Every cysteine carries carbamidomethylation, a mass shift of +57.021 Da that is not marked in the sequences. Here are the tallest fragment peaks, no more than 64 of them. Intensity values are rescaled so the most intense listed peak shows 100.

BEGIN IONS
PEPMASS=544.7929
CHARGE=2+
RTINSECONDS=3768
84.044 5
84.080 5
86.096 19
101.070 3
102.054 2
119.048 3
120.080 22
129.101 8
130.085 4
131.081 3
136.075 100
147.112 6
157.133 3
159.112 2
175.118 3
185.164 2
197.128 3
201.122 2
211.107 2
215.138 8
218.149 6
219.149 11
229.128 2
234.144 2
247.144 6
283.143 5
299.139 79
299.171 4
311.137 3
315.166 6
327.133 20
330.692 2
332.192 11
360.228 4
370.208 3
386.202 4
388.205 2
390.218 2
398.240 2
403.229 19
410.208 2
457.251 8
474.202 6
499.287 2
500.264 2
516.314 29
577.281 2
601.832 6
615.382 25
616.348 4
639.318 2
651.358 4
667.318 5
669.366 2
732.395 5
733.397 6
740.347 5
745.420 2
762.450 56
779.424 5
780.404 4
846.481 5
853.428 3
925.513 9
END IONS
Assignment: YYFVIANAK (0.99)
Elemental formula: C54H77N11O13
Monoisotopic mass: 1087.5702 Da
Bond coverage: 8 of 8
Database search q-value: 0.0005
Source protein: Uncharacterized protein (KIW84_054176, A0A9D5AHZ8)
Protein positions: 89-97
Stretches of unproven order: none
Annotation: immonium K-17 at 84.08 | immonium L/I at 86.10 | immonium F at 120.08 | y1-18 at 129.10 | y1-17 at 130.09 | immonium Y at 136.08 | y1 at 147.11 | y2-17 at 201.12 | y2 at 218.15 | internal FV-28 at 219.15 | internal FV at 247.14 | internal YF-28 at 283.14 | a2 at 299.14 | internal IAN at 299.17 | internal YF at 311.14 | y3-17 at 315.17 | b2 at 327.13 | y3 at 332.19 | internal FVI at 360.23 | internal IANA at 370.21 | y4-17 at 386.20 | internal VIAN at 398.24 | y4 at 403.23 | internal YFV at 410.21 | b3 at 474.20 | y5-17 at 499.29 | y5 at 516.31 | y6 at 615.38 | y7-17 at 745.42 | y7 at 762.45 | b7-18 at 853.43 | y8 at 925.51

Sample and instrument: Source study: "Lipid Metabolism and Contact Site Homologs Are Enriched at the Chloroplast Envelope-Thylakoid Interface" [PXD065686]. Sample species: Lathyrus oleraceus. Sample details: material: chloroplast membrane fraction; extract: sucrose gradient membrane fraction, in-gel tryptic digest. Proteins were cut into peptides with trypsin. The data come from Orbitrap Eclipse.